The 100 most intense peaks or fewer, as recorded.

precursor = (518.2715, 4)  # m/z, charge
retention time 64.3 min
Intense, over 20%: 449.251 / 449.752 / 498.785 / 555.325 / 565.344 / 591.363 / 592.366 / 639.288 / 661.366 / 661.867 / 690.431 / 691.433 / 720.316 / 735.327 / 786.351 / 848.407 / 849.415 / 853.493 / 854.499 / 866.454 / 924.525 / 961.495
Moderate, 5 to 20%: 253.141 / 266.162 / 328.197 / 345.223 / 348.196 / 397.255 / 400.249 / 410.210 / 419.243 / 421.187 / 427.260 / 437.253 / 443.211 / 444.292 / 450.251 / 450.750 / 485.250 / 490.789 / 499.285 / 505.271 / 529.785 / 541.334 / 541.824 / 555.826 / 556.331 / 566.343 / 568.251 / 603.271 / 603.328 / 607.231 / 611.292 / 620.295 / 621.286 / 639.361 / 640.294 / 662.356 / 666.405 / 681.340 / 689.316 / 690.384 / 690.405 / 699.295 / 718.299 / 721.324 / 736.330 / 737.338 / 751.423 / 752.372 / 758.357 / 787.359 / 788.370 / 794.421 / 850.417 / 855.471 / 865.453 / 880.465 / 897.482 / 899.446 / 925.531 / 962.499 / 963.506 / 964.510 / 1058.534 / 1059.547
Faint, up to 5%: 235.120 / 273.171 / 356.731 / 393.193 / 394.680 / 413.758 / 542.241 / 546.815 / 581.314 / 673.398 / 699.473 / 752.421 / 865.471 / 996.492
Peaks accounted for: y(4) (505.27) | y(4)²⁺ (253.14) | y(5) (620.30) | y(6) (735.33) | y(7) (848.41) | y(8) (961.50) | y(9) (1058.53) | y(9)²⁺ (529.79) | b(7) (794.42) | b(8) (865.45) | y(5)-NH3 (603.27) | y(6)-NH3 (718.30) | y(6) isotope (736.33) | y(6) 2nd isotope (737.34) | y(7) isotope (849.42) | y(7) 2nd isotope (850.42) | y(8) isotope (962.50)
Peptide call: IIPHGEFAFPIIDDSDRK, very likely
Mods: none
Monoisotopic mass: 2069.0582 Da
Intensity explained: 18%
Order taken from the database: I1-F7, S15-K18
Apparently also in the isolation window: TRRPSLADVIPDWPALHK/4 at m/z 518.79, with y(3) (397.26) | y(5) (565.34) | y(6) (751.42) | y(7) (866.45) | y(8) (963.51)

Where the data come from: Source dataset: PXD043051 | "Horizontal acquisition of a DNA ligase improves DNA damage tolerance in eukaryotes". The sample material stems from Adineta vaga. The protein sample was treated with trypsin for digestion. Data acquired on timsTOF Pro.